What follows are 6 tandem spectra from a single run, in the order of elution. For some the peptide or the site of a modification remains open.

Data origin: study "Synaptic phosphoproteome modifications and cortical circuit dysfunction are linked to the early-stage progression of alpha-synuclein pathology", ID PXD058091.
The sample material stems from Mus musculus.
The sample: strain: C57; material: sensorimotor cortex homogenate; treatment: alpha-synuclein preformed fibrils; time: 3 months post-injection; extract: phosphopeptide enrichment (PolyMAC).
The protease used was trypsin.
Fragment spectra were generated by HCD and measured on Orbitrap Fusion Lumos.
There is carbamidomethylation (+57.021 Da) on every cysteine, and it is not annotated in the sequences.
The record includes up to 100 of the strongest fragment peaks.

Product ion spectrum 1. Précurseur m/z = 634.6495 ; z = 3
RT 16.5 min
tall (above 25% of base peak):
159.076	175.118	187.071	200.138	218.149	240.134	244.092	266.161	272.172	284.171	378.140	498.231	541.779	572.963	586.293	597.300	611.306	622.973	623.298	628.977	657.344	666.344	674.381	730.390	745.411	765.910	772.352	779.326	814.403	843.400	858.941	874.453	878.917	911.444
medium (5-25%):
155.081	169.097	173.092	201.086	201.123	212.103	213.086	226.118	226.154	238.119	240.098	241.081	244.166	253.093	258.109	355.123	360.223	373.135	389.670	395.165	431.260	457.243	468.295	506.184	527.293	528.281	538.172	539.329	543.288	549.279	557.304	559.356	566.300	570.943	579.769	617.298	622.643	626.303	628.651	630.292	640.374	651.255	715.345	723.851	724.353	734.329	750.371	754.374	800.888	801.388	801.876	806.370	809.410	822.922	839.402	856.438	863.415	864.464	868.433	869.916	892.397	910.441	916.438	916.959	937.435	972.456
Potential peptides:
* QEHCIQLESHLKDHK, 0.99
Peak annotations: 284.171 y(2) | 527.293 y(4) | 640.374 y(5) | 864.464 y(7) | 674.381 y(11)(2+) | 754.374 y(12)(2+) | 822.922 y(13)(2+) | 258.109 b(2) | 395.165 b(3) | 266.161 y(2)-18 | 814.403 y(13)-17(2+) | 878.917 y(14)-17(2+) | 240.098 b(2)-18 | 241.081 b(2)-17 | 378.140 b(3)-17 | 538.172 b(4)-17 | 651.255 b(5)-17 | 779.326 b(6)-17 | 389.670 b(6)-18(2+) | 892.397 b(7)-17 | 800.888 b(13)-18(2+) | 801.388 b(13)-17(2+) | 869.916 b(14)-17(2+) | 628.651 precursor-18(3+) | 628.977 precursor-17(3+)

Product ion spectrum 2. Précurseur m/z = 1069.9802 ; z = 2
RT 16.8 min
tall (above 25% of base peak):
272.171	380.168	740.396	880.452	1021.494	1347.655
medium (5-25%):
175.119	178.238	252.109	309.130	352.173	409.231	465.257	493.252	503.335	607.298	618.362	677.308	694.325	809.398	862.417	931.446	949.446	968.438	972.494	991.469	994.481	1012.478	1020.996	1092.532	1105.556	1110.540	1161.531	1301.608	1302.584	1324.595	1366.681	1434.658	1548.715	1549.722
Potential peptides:
* GGHGAINSPSAPDAS[Phospho]PPHHPR, 0.99
Peak annotations: 175.119 y(1) | 272.171 y(2) | 409.231 y(3) | 740.396 y(6) | 252.109 b(3) | 309.130 b(4) | 380.168 b(5) | 493.252 b(6) | 607.298 b(7) | 694.325 b(8) | 949.446 b(11) | 1161.531 b(13) | 880.452 y(8)-98 | 1092.532 y(10)-98 | 1347.655 y(13)-98 | 931.446 b(11)-18 | 352.173 a(5) | 465.257 a(6) | 1020.996 precursor-98(2+) | 1021.494 precursor-98(2+) M+1

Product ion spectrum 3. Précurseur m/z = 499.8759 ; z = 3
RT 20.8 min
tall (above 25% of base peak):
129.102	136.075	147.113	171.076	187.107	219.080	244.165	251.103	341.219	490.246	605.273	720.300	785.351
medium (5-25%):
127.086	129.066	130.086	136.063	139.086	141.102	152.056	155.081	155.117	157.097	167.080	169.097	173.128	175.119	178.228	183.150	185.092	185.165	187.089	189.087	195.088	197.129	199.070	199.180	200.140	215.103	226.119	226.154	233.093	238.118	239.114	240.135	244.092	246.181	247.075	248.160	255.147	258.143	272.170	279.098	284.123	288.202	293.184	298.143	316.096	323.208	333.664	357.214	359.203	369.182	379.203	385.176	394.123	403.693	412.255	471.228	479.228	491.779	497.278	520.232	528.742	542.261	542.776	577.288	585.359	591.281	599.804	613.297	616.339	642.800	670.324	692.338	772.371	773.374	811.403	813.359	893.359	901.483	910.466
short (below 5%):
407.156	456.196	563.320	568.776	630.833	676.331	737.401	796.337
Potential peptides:
* DMS[Phospho]PSKDNMAPPK, 0.99
Peak annotations: 147.113 y(1) | 244.165 y(2) | 341.219 y(3) | 412.255 y(4) | 772.371 y(7) | 542.776 y(10)(2+) | 247.075 b(2) | 129.102 y(1)-18 | 130.086 y(1)-17 | 226.154 y(2)-18 | 323.208 y(3)-18 | 577.288 y(11)-98(2+) | 642.800 y(12)-98(2+) | 316.096 b(3)-98 | 219.080 a(2)
Apparently also in the isolation window: DVDGAYMTK (2+), giving 215.103 b(2) | 248.160 y(2) | 379.203 y(3) | 542.261 y(4) | 613.297 y(5) | 670.324 y(6) | 785.351 y(7)

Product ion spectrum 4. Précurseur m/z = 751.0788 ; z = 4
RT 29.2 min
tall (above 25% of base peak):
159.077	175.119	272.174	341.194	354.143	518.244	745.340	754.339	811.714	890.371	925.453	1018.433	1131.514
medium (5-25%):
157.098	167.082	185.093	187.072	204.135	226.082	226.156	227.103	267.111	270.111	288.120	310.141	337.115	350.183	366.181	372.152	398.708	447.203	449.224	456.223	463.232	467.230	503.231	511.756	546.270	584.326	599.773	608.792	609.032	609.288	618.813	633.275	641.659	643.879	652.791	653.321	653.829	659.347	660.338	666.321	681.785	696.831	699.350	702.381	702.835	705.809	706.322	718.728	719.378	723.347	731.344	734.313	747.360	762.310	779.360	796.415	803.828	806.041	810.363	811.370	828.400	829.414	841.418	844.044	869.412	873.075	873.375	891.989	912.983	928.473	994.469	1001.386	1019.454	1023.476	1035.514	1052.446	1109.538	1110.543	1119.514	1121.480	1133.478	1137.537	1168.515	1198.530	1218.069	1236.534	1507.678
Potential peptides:
* TGEPSPPHDVLHEPPDTVS[Phospho]DDDKDHGK, 0.55
* TGEPSPPHDVLHEPPDT[Phospho]VSDDDKDHGK, 0.35
Positional isomers that this scan does not fully resolve.
Peak annotations, assuming the first: 204.135 y(2) | 341.194 y(3) | 456.223 y(4) | 584.326 y(5) | 699.350 y(6) | 350.183 y(6)(2+) | 1168.515 y(20)(2+) | 844.044 y(22)(3+) | 159.077 b(2) | 288.120 b(3) | 666.321 b(7) | 747.360 b(14)(2+) | 1198.530 y(11)-98 | 599.773 y(11)-98(2+) | 705.809 y(13)-98(2+) | 1507.678 y(14)-98 | 754.339 y(14)-98(2+) | 1119.514 y(20)-98(2+) | 270.111 b(3)-18 | 310.141 int. PPD | 447.203 int. PPHD | 546.270 int. PPHDV

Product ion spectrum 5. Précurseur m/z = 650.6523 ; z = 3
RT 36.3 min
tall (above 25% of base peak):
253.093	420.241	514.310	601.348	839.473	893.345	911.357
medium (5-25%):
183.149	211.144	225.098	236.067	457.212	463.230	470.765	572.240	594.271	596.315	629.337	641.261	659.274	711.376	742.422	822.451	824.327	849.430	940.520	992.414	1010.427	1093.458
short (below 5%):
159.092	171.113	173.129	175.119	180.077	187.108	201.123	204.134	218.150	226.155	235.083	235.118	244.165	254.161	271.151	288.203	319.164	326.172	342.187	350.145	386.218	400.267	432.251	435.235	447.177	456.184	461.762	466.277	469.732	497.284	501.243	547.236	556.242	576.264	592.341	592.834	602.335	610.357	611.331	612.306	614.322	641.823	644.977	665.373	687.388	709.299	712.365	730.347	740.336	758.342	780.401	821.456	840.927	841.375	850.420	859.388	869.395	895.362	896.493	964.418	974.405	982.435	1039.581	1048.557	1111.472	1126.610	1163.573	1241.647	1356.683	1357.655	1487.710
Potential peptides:
* DHPLMDDSVTPIDNRPK, 0.99
Peak annotations: 244.165 y(2) | 400.267 y(3) | 514.310 y(4) | 629.337 y(5) | 742.422 y(6) | 839.473 y(7) | 420.241 y(7)(2+) | 940.520 y(8) | 470.765 y(8)(2+) | 1039.581 y(9) | 1241.647 y(11) | 1356.683 y(12) | 1487.710 y(13) | 849.430 y(15)(2+) | 253.093 b(2) | 350.145 b(3) | 463.230 b(4) | 594.271 b(5) | 709.299 b(6) | 824.327 b(7) | 911.357 b(8) | 456.184 b(8)(2+) | 1010.427 b(9) | 1111.472 b(10) | 556.242 b(10)(2+) | 226.155 y(2)-18 | 497.284 y(4)-17 | 611.331 y(5)-18 | 612.306 y(5)-17 | 821.456 y(7)-18 | 822.451 y(7)-17 | 461.762 y(8)-18(2+) | 235.083 b(2)-18 | 576.264 b(5)-18 | 893.345 b(8)-18 | 447.177 b(8)-18(2+) | 992.414 b(9)-18 | 1093.458 b(10)-18 | 547.236 b(10)-18(2+) | 225.098 a(2) | 435.235 a(4) | 982.435 a(9) | 644.977 precursor-17(3+) | 173.129 int. VT-28 | 183.149 int. PL-28 | 187.108 int. SV | 201.123 int. VT | 211.144 int. PL | 235.118 int. HP | 254.161 int. RP | 271.151 int. NR | 326.172 int. PID | 342.187 int. PLM | 457.212 int. PLMD | 572.240 int. PLMDD | 596.315 int. PIDNR | 659.274 int. PLMDDS

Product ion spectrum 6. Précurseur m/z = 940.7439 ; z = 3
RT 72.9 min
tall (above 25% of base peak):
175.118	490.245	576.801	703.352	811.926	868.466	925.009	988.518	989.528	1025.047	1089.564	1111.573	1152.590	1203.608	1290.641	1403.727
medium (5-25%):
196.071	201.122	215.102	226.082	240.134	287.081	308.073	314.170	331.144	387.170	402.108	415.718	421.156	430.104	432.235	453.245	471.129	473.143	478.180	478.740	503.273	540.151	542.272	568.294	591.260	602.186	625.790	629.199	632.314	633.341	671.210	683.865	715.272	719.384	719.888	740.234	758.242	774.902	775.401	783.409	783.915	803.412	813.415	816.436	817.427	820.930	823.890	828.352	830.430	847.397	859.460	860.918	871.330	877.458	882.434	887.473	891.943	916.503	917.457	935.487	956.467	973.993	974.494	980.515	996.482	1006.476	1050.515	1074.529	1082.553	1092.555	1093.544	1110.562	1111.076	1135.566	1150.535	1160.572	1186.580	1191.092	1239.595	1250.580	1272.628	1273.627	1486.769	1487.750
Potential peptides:
* SS[Phospho]SCGDAELLGQATLPVGS[Phospho]PSRPMSR, 0.35
* S[Phospho]SSCGDAELLGQATLPVGS[Phospho]PSRPMSR, 0.35
* SSS[Phospho]CGDAELLGQATLPVGS[Phospho]PSRPMSR, 0.25
Positional isomers that this scan does not fully resolve.
Peak annotations, assuming the first: 175.118 y(1) | 490.245 y(4) | 830.430 y(7) | 415.718 y(7)(2+) | 1250.580 y(11) | 625.790 y(11)(2+) | 860.918 y(16)(2+) | 917.457 y(17)(2+) | 973.993 y(18)(2+) | 813.415 y(7)-17 | 956.467 y(9)-98 | 478.740 y(9)-98(2+) | 1152.590 y(11)-98 | 576.801 y(11)-98(2+) | 633.341 y(12)-98(2+) | 683.865 y(13)-98(2+) | 719.384 y(14)-98(2+) | 783.409 y(15)-98(2+) | 823.890 y(15)-17(2+) | 811.926 y(16)-98(2+) | 868.466 y(17)-98(2+) | 925.009 y(18)-98(2+) | 989.528 y(19)-98(2+) | 1025.047 y(20)-98(2+) | 1082.553 y(21)-98(2+) | 1111.076 y(22)-98(2+) | 1191.092 y(23)-98(2+) | 314.170 int. AEL | 719.888 y(14)-98(2+) M+1 | 783.915 y(15)-98(2+) M+1 | 974.494 y(18)(2+) M+1 | 1111.573 y(22)-98(2+) M+1